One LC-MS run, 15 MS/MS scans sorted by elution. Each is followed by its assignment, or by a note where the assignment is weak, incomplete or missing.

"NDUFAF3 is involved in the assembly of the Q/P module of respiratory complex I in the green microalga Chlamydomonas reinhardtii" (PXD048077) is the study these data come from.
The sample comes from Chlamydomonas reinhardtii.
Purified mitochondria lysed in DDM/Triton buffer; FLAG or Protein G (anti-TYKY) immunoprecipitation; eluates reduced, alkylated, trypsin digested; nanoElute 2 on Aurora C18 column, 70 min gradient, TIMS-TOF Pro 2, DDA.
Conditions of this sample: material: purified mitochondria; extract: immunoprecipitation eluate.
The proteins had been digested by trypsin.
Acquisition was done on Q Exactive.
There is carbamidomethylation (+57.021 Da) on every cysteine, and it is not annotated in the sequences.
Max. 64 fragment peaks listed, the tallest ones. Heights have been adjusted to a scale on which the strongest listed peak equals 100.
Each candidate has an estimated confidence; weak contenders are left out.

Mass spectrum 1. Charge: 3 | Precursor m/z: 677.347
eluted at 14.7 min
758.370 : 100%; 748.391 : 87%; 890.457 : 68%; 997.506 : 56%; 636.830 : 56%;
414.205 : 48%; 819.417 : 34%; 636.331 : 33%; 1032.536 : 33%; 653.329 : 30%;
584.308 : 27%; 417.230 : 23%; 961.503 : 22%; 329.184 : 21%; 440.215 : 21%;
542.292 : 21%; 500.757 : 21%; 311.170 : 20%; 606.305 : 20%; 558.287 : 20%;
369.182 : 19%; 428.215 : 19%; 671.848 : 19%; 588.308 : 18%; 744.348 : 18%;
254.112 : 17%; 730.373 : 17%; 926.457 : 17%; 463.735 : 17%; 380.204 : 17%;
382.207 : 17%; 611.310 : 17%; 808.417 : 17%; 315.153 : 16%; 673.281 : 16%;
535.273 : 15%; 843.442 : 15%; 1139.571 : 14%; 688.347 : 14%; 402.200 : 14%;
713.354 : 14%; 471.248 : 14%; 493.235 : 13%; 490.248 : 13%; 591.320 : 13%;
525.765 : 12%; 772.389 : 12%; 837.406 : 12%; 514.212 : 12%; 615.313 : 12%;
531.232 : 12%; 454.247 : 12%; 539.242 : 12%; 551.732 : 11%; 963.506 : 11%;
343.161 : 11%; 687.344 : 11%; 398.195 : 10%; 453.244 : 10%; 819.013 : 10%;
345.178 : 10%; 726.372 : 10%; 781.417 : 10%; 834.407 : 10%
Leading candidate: not identified

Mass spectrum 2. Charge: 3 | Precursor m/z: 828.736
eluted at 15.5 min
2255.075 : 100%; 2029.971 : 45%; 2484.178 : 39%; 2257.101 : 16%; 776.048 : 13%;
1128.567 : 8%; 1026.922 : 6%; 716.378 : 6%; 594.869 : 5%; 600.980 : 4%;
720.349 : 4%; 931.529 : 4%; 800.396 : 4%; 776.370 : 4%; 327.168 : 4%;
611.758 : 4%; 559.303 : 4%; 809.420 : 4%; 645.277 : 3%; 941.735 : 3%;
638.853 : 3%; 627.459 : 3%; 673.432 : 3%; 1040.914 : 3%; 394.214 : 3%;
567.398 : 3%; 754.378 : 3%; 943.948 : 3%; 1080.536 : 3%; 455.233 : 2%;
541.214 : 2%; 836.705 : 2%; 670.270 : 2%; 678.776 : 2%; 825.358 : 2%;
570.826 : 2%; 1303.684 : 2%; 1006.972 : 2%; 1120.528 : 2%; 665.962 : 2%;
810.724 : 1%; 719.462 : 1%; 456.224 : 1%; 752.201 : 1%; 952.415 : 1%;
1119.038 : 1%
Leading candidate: SAAPQPAEDADAGPSTSGGGSGVIEKK (90%)
Molecular formula: C102H166N30O42
Intensity explained: 56%
Specificity: one end was not made by the enzyme
Identified fragments: 673.432 y6 | 931.529 y10 | 1303.684 y14 | 716.378 y16++ | 809.420 y18++ | 2029.971 y22 | 2255.075 y24 | 776.048 y25+++ | 327.168 b4 | 455.233 b5 | 800.396 y18-H2O++ | 1006.972 y22-NH3++ | 1119.038 y24-H2O++

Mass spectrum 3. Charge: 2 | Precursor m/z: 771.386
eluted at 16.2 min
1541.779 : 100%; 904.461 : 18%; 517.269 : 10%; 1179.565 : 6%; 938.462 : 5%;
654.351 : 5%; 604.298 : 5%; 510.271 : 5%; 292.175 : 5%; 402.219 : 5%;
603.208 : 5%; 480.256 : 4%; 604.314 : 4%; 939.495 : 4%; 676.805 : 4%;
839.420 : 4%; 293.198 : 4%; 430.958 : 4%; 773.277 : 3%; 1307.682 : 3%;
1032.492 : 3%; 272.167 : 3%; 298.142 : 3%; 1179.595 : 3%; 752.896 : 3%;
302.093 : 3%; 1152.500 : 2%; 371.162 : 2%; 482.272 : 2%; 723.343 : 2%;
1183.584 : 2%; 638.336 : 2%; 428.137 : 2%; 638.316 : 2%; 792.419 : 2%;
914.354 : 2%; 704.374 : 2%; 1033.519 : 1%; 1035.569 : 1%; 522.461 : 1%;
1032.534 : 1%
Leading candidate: AYKFQSNVSPASSR (99%)
Molecular formula: C67H104N20O22
Intensity explained: 67%
Specificity: one end was not made by the enzyme
Identified fragments: 517.269 y5 | 604.298 y6 | 904.461 y9 | 1032.492 y10 | 1179.565 y11 | 1307.682 y12 | 654.351 y12++ | 510.271 b4 | 638.336 b5 | 839.420 b7 | 938.462 b8 | 1541.779 prec

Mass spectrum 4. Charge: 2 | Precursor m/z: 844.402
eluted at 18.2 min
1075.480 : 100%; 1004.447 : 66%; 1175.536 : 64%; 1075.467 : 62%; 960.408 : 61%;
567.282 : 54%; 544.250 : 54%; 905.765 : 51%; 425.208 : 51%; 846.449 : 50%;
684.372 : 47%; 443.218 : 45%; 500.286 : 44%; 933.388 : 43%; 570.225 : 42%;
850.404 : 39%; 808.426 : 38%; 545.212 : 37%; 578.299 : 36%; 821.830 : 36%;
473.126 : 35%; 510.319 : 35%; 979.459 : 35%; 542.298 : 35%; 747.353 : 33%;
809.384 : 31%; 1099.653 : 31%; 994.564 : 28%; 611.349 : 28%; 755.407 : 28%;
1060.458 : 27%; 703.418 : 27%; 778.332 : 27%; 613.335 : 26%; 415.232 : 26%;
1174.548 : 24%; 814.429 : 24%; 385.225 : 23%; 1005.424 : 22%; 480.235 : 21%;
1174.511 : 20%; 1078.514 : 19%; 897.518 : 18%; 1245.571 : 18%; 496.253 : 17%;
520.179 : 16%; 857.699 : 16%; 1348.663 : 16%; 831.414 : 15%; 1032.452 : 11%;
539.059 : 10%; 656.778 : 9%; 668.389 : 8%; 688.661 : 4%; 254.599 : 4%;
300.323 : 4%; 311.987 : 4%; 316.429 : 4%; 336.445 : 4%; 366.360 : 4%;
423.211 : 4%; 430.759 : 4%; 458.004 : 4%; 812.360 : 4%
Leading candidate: AQAATAVAAADADADAER (70%)
Identified fragments: 933.388 y9 | 1004.447 y10 | 1075.467 y11 | 1174.548 y12 | 1245.571 y13 | 443.218 b5 | 613.335 b7 | 684.372 b8 | 755.407 b9 | 425.208 b5-H2O | 496.253 b6-H2O | 808.426 b10-H2O | 415.232 a5

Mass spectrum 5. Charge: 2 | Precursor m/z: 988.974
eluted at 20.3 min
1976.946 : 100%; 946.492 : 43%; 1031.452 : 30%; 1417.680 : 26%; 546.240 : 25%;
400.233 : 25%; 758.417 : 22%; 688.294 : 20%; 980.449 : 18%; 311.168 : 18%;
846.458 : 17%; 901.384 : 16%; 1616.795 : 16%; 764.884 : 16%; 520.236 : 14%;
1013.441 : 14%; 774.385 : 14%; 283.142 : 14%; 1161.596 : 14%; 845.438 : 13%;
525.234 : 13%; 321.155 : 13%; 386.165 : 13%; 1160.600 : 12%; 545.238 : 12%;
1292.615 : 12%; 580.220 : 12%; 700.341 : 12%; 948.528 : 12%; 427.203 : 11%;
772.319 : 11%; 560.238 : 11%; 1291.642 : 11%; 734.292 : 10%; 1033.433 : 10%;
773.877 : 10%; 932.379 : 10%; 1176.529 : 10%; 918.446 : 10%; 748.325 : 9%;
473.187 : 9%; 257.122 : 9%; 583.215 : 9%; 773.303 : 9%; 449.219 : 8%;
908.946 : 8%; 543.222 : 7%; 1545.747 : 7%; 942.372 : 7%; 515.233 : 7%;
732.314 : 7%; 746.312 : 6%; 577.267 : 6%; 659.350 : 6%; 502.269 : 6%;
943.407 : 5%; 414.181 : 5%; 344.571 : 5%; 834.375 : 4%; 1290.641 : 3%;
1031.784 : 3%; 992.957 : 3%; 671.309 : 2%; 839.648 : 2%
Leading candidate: AAGTMQQEDVTSVSATGAPR (90%)
Molecular formula: C79H133N25O32S
Intensity explained: 47%
Specificity: one end was not made by the enzyme
Identified fragments: 400.233 y4 | 659.350 y7 | 758.417 y8 | 845.438 y9 | 946.492 y10 | 1160.600 y12 | 1417.680 y14 | 1545.747 y15 | 932.379 b9 | 1031.452 b10 | 700.341 y14-H2O++ | 908.946 y18-H2O++ | 283.142 b4-H2O | 414.181 b5-H2O | 543.222 b6-NH3 | 1013.441 b10-H2O | 980.449 prec-NH3++ | 1976.946 prec | 386.165 int(QQE) | 1161.596 y12 M+1

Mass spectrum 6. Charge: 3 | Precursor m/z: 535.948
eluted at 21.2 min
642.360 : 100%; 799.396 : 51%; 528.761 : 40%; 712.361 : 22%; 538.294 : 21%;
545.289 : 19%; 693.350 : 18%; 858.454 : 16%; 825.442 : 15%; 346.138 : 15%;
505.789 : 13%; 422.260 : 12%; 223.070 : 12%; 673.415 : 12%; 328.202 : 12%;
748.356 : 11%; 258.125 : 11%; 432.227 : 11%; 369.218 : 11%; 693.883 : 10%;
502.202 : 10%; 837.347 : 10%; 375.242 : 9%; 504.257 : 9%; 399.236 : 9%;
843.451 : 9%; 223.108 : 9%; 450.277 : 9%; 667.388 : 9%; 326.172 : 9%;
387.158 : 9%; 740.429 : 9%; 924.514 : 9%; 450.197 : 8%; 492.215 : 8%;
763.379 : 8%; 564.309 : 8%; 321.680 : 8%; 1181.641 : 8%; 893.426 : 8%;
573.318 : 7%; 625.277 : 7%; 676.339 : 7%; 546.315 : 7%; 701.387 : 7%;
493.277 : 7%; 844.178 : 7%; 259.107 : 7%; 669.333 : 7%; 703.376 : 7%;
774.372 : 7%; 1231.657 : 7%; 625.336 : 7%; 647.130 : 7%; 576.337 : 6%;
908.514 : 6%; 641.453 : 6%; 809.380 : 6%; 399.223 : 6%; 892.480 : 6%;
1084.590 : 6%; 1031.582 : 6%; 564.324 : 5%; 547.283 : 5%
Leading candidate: AEPQPVAAEAPSSVPR (35%)
Identified fragments: 642.360 y6 | 321.680 y6++ | 703.376 y14++ | 693.350 b7 | 893.426 b9 | 625.336 y6-NH3 | 676.339 b7-NH3 | 493.277 int(PQPVA) | 564.309 int(PQPVAA)

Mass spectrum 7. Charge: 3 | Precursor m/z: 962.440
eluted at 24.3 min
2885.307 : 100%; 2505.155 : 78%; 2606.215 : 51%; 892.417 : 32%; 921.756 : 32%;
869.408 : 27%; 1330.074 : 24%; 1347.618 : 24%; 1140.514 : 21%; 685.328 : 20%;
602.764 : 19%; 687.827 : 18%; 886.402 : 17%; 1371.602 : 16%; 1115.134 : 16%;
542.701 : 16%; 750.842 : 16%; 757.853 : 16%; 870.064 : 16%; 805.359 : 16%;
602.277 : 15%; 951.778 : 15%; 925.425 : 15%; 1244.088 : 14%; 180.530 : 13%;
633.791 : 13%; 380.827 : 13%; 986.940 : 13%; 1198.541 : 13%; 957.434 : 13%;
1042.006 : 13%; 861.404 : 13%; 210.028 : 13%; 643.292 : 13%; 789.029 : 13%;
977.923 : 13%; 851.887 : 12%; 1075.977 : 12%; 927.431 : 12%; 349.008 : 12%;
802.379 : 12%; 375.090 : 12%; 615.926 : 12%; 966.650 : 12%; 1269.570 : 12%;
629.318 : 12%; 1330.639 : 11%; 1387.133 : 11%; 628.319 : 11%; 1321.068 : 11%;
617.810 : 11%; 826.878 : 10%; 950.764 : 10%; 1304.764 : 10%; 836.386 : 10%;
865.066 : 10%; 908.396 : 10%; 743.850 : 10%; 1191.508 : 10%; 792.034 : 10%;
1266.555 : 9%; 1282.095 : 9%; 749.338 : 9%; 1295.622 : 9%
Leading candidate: LLEGEDAHLSSSQFSSGSQSSRDVTSSS (60%)
Identified fragments: 925.425 y9 | 1140.514 y11 | 1371.602 y14 | 1330.074 y26++ | 2505.155 b24 | 2606.215 b25 | 908.396 y9-NH3 | 1266.555 y13-H2O | 1321.068 y26-H2O++ | 836.386 b16-NH3++ | 2885.307 prec

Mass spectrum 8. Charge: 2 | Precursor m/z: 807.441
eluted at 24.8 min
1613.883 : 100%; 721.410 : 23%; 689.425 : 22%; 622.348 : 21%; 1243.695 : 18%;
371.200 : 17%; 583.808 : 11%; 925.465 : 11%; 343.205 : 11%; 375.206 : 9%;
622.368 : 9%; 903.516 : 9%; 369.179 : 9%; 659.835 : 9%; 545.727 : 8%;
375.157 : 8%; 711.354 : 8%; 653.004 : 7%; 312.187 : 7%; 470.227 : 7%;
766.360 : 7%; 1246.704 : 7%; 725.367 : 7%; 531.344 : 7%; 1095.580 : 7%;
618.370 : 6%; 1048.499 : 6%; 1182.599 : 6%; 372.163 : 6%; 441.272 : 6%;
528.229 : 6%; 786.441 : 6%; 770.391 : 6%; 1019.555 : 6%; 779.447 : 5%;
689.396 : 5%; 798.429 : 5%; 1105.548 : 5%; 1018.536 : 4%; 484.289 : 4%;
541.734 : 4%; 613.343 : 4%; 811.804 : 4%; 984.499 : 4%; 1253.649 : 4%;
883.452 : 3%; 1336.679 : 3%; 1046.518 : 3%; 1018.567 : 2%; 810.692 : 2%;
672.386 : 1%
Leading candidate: GDVVPKDVN(deam)ASVATIK (98%)
Molecular formula: C70H120N18O25
Intensity explained: 54%
Identified fragments: 531.344 y5 | 618.370 y6 | 689.425 y7 | 903.516 y9 | 1018.536 y10 | 1243.695 y12 | 622.348 y12++ | 721.410 y14++ | 711.354 b7 | 925.465 b9 | 1182.599 b12 | 1253.649 b13 | 672.386 y7-NH3 | 786.441 y8-H2O | 613.343 y12-H2O++ | 1336.679 b14-H2O | 798.429 prec-H2O++ | 1613.883 prec

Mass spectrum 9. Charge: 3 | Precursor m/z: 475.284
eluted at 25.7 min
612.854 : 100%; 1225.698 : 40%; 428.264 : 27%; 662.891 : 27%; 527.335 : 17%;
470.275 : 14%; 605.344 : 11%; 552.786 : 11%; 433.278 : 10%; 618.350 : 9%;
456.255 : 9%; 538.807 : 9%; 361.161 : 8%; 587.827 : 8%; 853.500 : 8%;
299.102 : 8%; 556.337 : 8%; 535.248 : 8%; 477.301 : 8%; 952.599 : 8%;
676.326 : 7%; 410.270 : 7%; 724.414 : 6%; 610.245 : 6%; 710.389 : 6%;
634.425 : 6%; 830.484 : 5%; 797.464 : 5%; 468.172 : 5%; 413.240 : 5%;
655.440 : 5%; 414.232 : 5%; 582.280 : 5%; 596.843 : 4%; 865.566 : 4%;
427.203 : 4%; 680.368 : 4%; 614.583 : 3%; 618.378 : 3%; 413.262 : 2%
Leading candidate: VVNTGSPIKVPVGR as its M+1 isotope (70%) / VVN(deam)TGSPIKVPVGR (15%)
A deamidated peptide is hard to tell from a heavier isotope of the unmodified one.
Identified fragments (best match): 428.264 y4 | 527.335 y5 | 865.566 y8 | 433.278 y8++ | 952.599 y9 | 612.854 y12++ | 414.232 b4

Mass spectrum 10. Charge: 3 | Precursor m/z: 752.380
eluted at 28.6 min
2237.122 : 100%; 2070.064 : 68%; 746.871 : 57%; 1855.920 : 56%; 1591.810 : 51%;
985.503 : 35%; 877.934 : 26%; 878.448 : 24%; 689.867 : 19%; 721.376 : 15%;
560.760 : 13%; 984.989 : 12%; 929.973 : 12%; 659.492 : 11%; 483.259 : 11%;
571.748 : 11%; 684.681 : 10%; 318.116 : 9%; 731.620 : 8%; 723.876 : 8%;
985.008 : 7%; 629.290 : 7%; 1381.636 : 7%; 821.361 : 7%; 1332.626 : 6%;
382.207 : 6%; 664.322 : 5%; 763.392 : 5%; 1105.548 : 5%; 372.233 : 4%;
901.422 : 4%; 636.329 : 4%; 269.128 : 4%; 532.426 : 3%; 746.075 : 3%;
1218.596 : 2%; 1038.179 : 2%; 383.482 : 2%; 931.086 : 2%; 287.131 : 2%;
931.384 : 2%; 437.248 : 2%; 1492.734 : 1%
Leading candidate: GQTLTYVN(deam)GYQREDALAQVK (70%)
Identified fragments: 1492.734 y13 | 746.871 y13++ | 1591.810 y14 | 877.934 y15++ | 1855.920 y16 | 985.008 y17++ | 2070.064 y18 | 287.131 b3 | 664.322 b6 | 763.392 b7 | 269.128 b3-H2O | 382.207 b4-H2O | 483.259 b5-H2O | 636.329 a6

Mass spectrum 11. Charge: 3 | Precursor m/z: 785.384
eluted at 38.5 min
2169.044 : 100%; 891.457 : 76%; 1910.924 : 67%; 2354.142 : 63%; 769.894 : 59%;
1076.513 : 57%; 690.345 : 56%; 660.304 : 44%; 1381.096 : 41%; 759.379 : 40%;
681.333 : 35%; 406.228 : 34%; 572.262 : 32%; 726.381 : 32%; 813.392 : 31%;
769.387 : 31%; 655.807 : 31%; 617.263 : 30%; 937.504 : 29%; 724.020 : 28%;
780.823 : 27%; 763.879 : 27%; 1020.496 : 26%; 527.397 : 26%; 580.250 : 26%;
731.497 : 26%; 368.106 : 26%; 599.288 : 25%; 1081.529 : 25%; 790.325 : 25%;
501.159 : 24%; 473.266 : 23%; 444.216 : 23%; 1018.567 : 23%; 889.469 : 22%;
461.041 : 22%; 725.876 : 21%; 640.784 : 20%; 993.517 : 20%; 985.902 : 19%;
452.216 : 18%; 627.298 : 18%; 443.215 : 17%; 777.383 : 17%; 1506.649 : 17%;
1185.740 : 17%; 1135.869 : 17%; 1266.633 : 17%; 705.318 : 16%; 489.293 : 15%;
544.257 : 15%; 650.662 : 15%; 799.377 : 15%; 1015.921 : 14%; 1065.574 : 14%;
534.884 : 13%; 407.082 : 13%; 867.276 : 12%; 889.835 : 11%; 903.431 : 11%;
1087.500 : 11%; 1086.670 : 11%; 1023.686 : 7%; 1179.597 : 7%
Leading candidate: AIEEEMLSALSDQTTAEKATSK as its M+1 isotope (90%)
Molecular formula: C97H165N25O40S
Intensity explained: 37%
Identified fragments: 406.228 y4 | 1179.597 y11 | 1266.633 y12 | 690.345 y13++ | 725.876 y14++ | 769.387 y15++ | 891.457 y17++ | 1910.924 y18 | 1020.496 y19++ | 2169.044 y20 | 443.215 b4 | 572.262 b5 | 1076.513 y20-NH3++ | 726.381 y14++ M+1 | 769.894 y15++ M+1

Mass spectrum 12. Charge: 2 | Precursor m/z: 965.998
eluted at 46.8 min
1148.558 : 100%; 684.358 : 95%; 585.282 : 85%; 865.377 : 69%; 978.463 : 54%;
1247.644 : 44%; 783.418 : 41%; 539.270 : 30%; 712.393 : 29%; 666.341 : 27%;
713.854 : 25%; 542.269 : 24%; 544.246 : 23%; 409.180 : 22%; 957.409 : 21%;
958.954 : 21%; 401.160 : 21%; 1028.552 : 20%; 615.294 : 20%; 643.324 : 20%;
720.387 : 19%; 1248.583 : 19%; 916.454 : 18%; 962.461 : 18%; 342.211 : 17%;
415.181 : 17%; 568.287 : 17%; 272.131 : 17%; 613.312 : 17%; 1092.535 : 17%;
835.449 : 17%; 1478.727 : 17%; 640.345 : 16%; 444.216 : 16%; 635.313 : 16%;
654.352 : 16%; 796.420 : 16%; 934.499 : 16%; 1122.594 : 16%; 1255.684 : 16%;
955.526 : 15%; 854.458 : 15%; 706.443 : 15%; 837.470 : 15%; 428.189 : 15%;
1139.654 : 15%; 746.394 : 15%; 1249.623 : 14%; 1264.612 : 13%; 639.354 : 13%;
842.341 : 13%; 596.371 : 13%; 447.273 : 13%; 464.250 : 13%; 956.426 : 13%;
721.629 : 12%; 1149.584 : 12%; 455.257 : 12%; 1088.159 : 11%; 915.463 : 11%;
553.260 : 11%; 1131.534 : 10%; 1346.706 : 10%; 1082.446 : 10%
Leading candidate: AVGDELVVGLIN(deam)DAEIM(ox)R (85%)
Molecular formula: C82H139N21O30S
Intensity explained: 41%
Identified fragments: 635.313 y5 | 865.377 y7 | 978.463 y8 | 1148.558 y10 | 1247.644 y11 | 1346.706 y12 | 585.282 b6 | 684.358 b7 | 783.418 b8 | 1131.534 y10-NH3 | 666.341 b7-H2O | 1478.727 b15-H2O | 415.181 int(GDEL)

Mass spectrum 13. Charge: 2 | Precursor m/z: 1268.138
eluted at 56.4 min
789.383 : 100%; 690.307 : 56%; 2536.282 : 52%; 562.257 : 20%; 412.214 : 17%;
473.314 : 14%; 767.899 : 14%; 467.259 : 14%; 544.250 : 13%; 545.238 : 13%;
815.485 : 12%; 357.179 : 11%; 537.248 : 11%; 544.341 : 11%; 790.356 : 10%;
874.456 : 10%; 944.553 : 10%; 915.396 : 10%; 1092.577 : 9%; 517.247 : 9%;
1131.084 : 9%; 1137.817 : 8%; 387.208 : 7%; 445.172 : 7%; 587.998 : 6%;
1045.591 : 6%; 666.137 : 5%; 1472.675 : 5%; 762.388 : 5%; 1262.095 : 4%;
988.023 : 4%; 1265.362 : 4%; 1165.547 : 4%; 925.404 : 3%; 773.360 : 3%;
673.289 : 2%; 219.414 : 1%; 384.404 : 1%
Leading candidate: DAFEVQVPSMGESITEGTIANVLK (90%)
Molecular formula: C110H179N27O39S
Intensity explained: 55%
Specificity: one end was not made by the enzyme
Identified fragments: 473.314 y4 | 544.341 y5 | 815.485 y8 | 944.553 y9 | 1045.591 y10 | 562.257 b5 | 690.307 b6 | 789.383 b7 | 1092.577 y21-H2O++ | 445.172 b4-H2O | 544.250 b5-H2O | 673.289 b6-NH3 | 1472.675 b14-H2O | 357.179 int(EVQ)

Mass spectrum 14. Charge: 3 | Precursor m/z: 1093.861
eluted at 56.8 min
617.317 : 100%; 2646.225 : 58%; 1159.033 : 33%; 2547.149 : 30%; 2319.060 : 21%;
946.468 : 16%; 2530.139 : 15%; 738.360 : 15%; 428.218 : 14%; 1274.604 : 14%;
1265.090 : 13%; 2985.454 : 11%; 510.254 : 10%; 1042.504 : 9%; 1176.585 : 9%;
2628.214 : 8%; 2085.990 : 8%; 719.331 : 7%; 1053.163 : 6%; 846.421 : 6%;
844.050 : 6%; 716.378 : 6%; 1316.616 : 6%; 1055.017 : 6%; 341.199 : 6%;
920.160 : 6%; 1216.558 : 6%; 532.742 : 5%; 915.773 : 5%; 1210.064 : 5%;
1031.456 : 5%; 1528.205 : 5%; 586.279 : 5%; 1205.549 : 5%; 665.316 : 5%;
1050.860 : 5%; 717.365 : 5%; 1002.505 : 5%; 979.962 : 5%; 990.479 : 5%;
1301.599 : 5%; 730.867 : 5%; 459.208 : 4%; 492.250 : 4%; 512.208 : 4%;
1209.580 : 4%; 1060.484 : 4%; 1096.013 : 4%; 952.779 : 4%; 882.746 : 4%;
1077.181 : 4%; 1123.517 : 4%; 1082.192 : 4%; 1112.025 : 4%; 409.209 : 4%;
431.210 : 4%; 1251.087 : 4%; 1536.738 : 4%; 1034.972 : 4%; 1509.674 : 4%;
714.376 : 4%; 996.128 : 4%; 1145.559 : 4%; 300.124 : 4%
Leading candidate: M(ox)DRLQAELDAINGWEIDRAMEQAMDALR as its M+2 isotope (35%) / M(ox)DRLQAELDAIN(deam)GWEIDRAMEQAMDALR as its M+1 isotope (20%)
A deamidated peptide is hard to tell from a heavier isotope of the unmodified one.
Identified fragments (best match): 532.742 y9++ | 1209.580 y21++ | 2547.149 y22 | 1301.599 b22++ | 1274.604 y11-NH3 | 2530.139 y22-NH3 | 1265.090 y22-H2O++

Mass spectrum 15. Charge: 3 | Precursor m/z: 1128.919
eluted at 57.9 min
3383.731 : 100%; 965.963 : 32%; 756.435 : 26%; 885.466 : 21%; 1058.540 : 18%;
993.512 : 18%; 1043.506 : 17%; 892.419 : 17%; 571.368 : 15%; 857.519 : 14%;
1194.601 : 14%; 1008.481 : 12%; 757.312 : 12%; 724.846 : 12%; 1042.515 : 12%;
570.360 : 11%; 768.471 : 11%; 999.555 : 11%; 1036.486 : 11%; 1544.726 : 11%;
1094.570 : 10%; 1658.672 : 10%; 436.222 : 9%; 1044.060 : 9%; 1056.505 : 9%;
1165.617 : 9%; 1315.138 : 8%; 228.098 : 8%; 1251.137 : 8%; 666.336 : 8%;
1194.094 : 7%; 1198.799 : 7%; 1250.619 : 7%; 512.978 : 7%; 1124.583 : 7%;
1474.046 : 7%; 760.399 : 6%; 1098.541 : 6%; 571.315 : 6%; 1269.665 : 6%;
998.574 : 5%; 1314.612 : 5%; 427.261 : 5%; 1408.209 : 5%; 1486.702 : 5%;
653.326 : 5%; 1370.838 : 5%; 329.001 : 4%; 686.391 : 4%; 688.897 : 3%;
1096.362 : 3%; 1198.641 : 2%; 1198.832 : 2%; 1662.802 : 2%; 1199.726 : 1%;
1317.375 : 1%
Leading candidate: EKEAIKGDFPTSEVEAAGAALAAELEADPAAALK as its M+1 isotope (60%)
Identified fragments: 570.360 y6 | 885.466 y9 | 1198.641 y12 | 1269.665 y13 | 571.315 b5 | 756.435 b7 | 436.222 b8++ | 965.963 b19++ | 1098.541 b10-NH3 | 3383.731 prec | 571.368 y6 M+1